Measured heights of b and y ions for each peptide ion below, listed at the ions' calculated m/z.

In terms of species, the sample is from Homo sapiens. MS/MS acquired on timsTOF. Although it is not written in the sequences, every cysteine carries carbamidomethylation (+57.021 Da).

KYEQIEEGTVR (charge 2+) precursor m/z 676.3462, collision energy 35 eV
421.208 <90> [b3], 432.257 <24> [y4], 561.299 <32> [y5], 662.351 <43> [b5],
690.342 <100> [y6], 803.426 <100> [y7], 931.484 <49> [y8], 977.457 <36> [b8],
1060.527 <57> [y9], 1078.505 <73> [b9], 1223.590 <35> [y10]

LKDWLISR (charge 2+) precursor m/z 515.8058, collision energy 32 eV
262.151 <26> [y2], 357.213 <36> [b3], 375.235 <13> [y3], 488.319 <63> [y4],
543.293 <15> [b4], 674.398 <56> [y5], 789.425 <100> [y6], 917.520 <32> [y7]

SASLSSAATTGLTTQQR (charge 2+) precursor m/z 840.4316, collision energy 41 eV
246.108 <86> [b3], 303.178 <37> [y2], 431.236 <35> [y3], 446.225 <69> [b5],
532.284 <64> [y4], 533.257 <65> [b6], 604.294 <34> [b7], 633.331 <49> [y5],
675.331 <72> [b8], 746.416 <51> [y6], 776.378 <50> [b9], 803.437 <63> [y7],
877.426 <52> [b10], 904.485 <25> [y8], 1005.532 <69> [y9], 1047.532 <59> [b12],
1076.569 <100> [y10], 1147.607 <82> [y11], 1234.639 <24> [y12], 1321.671 <35> [y13]

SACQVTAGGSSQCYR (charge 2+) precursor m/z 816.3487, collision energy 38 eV
319.107 <47> [b3], 447.166 <46> [b4], 498.213 <44> [y3], 546.234 <57> [b5],
626.271 <40> [y4], 647.282 <46> [b6], 713.304 <50> [y5], 718.319 <100> [b7],
775.340 <51> [b8], 800.336 <60> [y6], 857.357 <30> [y7], 914.378 <23> [y8],
985.416 <52> [y9], 1086.463 <89> [y10], 1185.532 <58> [y11], 1313.590 <42> [y12]

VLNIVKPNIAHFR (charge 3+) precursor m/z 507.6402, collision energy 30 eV
322.187 <28> [y2], 327.203 <29> [b3], 427.735 <73> [y7^2], 440.287 <6> [b4],
459.246 <30> [y3], 491.783 <23> [y8^2], 496.319 <24> [b9^2], 530.283 <45> [y4],
539.355 <21> [b5], 541.317 <45> [y9^2], 600.367 <14> [b11^2], 643.367 <39> [y5],
654.880 <36> [y11^2], 711.422 <44> [y12^2], 757.410 <41> [y6], 854.463 <100> [y7],
982.558 <22> [y8], 1081.626 <40> [y9], 1194.711 <14> [y10]

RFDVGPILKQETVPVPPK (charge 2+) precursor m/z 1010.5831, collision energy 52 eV
419.204 <34> [b3], 440.287 <20> [y4], 518.272 <19> [b4], 537.340 <100> [y5],
636.408 <95> [y6], 737.456 <29> [y7], 1384.758 <7> [b12], 1483.827 <8> [b13]

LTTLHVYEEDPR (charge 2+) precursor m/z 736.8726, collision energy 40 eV
272.172 <55> [y2], 516.241 <62> [y4], 566.330 <100> [b5], 645.284 <45> [y5],
665.398 <36> [b6], 808.347 <52> [y6], 828.461 <8> [b7], 907.416 <58> [y7],
957.504 <54> [b8], 1044.474 <80> [y8], 1201.573 <41> [b10]

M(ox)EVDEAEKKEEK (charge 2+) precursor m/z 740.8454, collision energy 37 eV
277.085 <100> [b2], 376.154 <83> [b3], 491.181 <36> [b4], 661.388 <25> [y5],
691.260 <50> [b6], 790.430 <61> [y6], 861.468 <59> [y7], 990.510 <51> [y8],
1105.537 <36> [y9], 1205.535 <47> [b10]

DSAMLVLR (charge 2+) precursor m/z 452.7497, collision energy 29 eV
387.271 <43> [y3], 405.144 <23> [b4], 500.355 <80> [y4], 518.228 <56> [b5],
631.396 <100> [y5], 702.433 <82> [y6], 789.465 <40> [y7]

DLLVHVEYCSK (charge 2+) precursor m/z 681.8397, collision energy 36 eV
342.202 <88> [b3], 394.175 <41> [y3], 557.239 <95> [y4], 578.330 <82> [b5],
677.398 <25> [b6], 686.281 <50> [y5], 785.350 <100> [y6], 922.409 <64> [y7],
969.504 <42> [b8], 1021.477 <10> [y8], 1134.561 <19> [y9]

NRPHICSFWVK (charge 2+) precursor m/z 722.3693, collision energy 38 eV
246.181 <81> [y2], 368.204 <84> [b3], 432.261 <100> [y3], 505.263 <66> [b4],
579.329 <48> [y4], 618.347 <58> [b5], 778.378 <63> [b6], 826.392 <98> [y6],
865.410 <90> [b7], 1012.478 <81> [b8], 1173.587 <76> [y9], 1198.557 <23> [b9],
1297.626 <50> [b10]

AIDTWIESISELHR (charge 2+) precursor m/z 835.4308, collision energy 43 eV
300.155 <50> [b3], 401.203 <13> [b4], 425.262 <36> [y3], 554.305 <44> [y4],
587.282 <48> [b5], 641.337 <100> [y5], 754.421 <27> [y6], 829.409 <44> [b7],
841.453 <43> [y7], 970.495 <96> [y8], 1029.525 <48> [b9], 1083.579 <18> [y9],
1269.659 <60> [y10], 1485.733 <14> [y12]

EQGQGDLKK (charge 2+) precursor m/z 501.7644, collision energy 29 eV
258.108 <74> [b2], 315.130 <77> [b3], 503.319 <65> [y4], 560.340 <53> [y5],
688.399 <54> [y6], 745.420 <100> [y7], 873.479 <40> [y8]

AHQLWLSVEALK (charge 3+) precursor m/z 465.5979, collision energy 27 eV
337.162 <74> [b3], 450.246 <100> [b4], 460.277 <50> [y4], 636.325 <44> [b5],
646.377 <69> [y6], 759.461 <52> [y7], 836.441 <17> [b7]